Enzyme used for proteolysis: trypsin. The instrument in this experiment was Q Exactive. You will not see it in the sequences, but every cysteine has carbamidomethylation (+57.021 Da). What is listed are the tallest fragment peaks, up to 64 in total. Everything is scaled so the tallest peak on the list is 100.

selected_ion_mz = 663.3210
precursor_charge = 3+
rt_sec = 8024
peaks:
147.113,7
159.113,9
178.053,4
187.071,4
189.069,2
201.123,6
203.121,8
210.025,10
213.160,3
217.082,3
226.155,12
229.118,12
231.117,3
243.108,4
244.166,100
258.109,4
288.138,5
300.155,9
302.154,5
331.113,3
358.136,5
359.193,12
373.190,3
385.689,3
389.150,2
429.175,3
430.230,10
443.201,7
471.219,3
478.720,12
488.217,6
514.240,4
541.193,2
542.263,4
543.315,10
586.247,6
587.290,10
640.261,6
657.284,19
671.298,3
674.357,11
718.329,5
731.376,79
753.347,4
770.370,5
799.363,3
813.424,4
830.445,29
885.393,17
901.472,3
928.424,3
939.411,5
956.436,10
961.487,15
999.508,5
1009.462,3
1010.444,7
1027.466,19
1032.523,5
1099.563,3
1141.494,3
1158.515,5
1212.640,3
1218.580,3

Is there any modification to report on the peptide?
None.

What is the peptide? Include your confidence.
* VENQDAIDAAMVGMLADPK: high

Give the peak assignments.
244.166 = y(2) | 731.376 = y(7) | 830.445 = y(8) | 1027.466 = b(10) | 657.284 = b(6) | 885.393 = b(8) | 961.487 = y(9) | 226.155 = y(2)-18 | 359.193 = y(3) | 229.118 = b(2) | 674.357 = y(6) | 956.436 = b(9) | 543.315 = y(5) | 430.230 = y(4) | 300.155 = int. DAI | 203.121 = int. MV-28 | 147.113 = y(1) | 1010.444 = b(10)-17 | 586.247 = b(5) | 201.123 = a(2) | 640.261 = b(6)-17 | 288.138 = int. MVG | 302.154 = int. AMV | 1032.523 = y(10) | 770.370 = b(7) | 1158.515 = b(11) | 939.411 = b(9)-17 | 358.136 = int. NQD | 243.108 = int. NQ | 258.109 = int. DAA | 813.424 = y(8)-17 | 753.347 = b(7)-17 | 187.071 = int. DA | 429.175 = int. NQDA | 1009.462 = b(10)-18 | 471.219 = b(4) | 373.190 = int. AAMV | 1218.580 = y(12) | 231.117 = int. MV | 1141.494 = b(11)-17 | 189.069 = int. GM | 389.150 = int. DAAM